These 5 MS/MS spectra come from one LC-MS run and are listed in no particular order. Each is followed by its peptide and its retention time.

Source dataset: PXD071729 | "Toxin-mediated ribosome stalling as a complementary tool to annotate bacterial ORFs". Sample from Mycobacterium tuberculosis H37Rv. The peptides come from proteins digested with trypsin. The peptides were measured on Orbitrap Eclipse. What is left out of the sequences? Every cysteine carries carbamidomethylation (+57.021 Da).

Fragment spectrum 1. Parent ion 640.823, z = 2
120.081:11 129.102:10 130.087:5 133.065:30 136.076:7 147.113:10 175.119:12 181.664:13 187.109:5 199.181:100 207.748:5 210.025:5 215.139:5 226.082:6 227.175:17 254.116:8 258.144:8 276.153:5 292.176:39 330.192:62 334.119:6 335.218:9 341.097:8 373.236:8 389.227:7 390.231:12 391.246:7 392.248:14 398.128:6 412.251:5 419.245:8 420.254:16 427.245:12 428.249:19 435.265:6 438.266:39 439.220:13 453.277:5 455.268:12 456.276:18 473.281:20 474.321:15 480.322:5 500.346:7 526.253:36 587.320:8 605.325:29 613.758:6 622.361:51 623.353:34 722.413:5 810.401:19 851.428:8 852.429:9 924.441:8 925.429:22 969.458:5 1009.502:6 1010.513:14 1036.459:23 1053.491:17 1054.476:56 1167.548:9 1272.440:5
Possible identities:
* LIEN[+0.9840]GNISYEK	99%
Matched peaks:
147.11  y1
276.15  y2
439.22  y3
526.25  y4
810.40  y7
925.43  y8
1054.48  y9
1167.55  y10
227.18  b2
129.10  y1-H2O
130.09  y1-NH3
258.14  y2-H2O
1036.46  y9-H2O
199.18  a2
136.08  Imm-Y
RT (min): 74.4

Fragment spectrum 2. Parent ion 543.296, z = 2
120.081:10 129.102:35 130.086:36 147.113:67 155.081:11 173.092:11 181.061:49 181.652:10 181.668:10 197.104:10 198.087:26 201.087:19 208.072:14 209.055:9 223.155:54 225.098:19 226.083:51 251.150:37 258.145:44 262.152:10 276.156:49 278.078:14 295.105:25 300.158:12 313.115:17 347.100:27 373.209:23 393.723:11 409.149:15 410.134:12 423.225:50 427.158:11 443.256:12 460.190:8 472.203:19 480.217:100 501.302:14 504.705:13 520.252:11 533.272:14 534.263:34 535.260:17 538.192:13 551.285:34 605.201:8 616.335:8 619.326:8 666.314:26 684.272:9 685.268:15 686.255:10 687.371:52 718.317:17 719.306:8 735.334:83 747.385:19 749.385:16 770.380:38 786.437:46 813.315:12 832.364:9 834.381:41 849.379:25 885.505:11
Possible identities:
* EAVVADKPEK	99%
Matched peaks:
147.11  y1
276.16  y2
373.21  y3
501.30  y4
616.34  y5
687.37  y6
786.44  y7
393.72  y7^2
885.51  y8
443.26  y8^2
201.09  b2
300.16  b3
129.10  y1-H2O
130.09  y1-NH3
258.15  y2-H2O
173.09  a2
RT (min): 23.9

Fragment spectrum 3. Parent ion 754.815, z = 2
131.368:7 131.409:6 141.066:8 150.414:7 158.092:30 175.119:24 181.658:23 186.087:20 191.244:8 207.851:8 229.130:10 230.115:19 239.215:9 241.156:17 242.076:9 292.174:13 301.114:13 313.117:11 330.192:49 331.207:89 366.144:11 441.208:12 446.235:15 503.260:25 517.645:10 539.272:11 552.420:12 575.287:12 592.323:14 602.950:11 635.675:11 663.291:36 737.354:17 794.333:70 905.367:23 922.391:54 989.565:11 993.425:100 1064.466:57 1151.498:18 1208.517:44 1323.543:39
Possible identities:
* NADGSAAQMCGN[+0.9840]GVR	98%
Matched peaks:
175.12  y1
331.21  y3
446.24  y4
503.26  y5
663.29  y6
794.33  y7
922.39  y8
993.43  y9
1064.47  y10
1151.50  y11
1208.52  y12
1323.54  y13
186.09  b2
301.11  b3
905.37  y8-NH3
158.09  a2
230.12  int. SAA
RT (min): 34.7

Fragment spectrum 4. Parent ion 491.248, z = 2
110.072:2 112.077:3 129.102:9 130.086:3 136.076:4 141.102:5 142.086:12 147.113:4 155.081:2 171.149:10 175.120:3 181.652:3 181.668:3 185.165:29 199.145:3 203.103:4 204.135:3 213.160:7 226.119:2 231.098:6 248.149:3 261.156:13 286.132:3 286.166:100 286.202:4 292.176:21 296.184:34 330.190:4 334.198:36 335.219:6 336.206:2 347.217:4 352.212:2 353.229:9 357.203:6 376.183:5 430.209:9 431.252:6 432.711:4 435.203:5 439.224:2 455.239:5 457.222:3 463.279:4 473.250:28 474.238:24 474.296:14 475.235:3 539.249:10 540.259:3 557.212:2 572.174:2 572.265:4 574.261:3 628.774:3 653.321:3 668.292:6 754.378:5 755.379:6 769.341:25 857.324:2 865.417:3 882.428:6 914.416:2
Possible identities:
* VLTEYN[+0.9840]NK	95%
Matched peaks:
147.11  y1
261.16  y2
376.18  y3
539.25  y4
668.29  y5
769.34  y6
882.43  y7
213.16  b2
129.10  y1-H2O
130.09  y1-NH3
432.71  y7-H2O^2
185.17  a2
136.08  Imm-Y
RT (min): 33.4

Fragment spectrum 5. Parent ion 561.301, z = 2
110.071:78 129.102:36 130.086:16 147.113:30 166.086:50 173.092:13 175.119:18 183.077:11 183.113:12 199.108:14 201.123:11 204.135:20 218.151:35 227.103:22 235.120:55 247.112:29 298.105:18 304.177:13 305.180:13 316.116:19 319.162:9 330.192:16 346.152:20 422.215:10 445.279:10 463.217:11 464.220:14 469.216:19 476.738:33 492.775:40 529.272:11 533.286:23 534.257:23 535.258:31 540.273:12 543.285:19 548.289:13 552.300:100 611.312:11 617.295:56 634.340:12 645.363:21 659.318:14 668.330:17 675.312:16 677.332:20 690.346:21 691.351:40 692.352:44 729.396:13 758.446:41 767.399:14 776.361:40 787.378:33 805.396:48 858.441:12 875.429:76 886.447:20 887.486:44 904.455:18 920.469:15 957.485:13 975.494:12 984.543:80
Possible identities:
* HPELAEQVAK	99%
Matched peaks:
147.11  y1
218.15  y2
445.28  y4
645.36  y6
758.45  y7
887.49  y8
984.54  y9
492.78  y9^2
235.12  b2
548.29  b5
677.33  b6
805.40  b7
904.46  b8
975.49  b9
129.10  y1-H2O
130.09  y1-NH3
201.12  y2-NH3
346.15  b3-H2O
659.32  b6-H2O
787.38  b7-H2O
886.45  b8-H2O
957.49  b9-H2O
552.30  parent-H2O^2
199.11  int. PE-CO
227.10  int. PE
540.27  int. PELAE
668.33  int. PELAEQ
110.07  Imm-H
RT (min): 35.6